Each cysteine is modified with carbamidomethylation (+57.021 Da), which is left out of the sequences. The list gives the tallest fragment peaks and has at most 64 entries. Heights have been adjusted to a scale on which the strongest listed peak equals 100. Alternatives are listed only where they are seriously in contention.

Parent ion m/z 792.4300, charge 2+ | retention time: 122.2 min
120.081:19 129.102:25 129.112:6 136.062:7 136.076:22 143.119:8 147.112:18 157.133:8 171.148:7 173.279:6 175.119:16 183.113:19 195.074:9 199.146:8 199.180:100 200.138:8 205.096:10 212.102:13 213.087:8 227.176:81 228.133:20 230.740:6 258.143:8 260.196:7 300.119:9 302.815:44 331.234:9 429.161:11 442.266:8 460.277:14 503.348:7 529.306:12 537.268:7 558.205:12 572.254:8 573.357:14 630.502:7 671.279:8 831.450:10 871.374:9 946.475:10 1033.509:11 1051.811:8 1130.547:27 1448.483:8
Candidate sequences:
  IIINPSDEELEALK (prob. 99%)
Modified residues: none | Molecular formula: C70H118N16O25 | Monoisotopic mass: 1582.8454 Da | Share of listed intensity explained: 59% | Bond coverage: 10 of 13 | Protein: Phosphoenolpyruvate-protein phosphotransferase (ptsI, B4EZR7) | Taxon: Proteus mirabilis
Peaks accounted for: 199.180 [a2] | 227.176 [b2] | 1130.547 [y10] | 129.102 [y1-H2O] | 228.133 [int. IN] | 147.112 [y1] | 573.357 [y5] | 460.277 [y4] | 212.102 [int. NP] | 558.205 [int. PSDEE] | 1033.509 [y9] | 429.161 [int. PSDE] | 831.450 [y7] | 946.475 [y8] | 331.234 [y3] | 300.119 [int. PSD] | 200.138 [int. IN-CO] | 442.266 [y4-H2O] | 260.196 [y2]

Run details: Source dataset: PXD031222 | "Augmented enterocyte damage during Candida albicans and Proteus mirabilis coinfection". The study covers Candida albicans and Proteus mirabilis HI4320. Sample details: strain: HI4320; medium: KBM cell culture medium; treatment: none (unconditioned medium); time: 5 h. Digestion: trypsin. The peptides were measured on Q Exactive HF.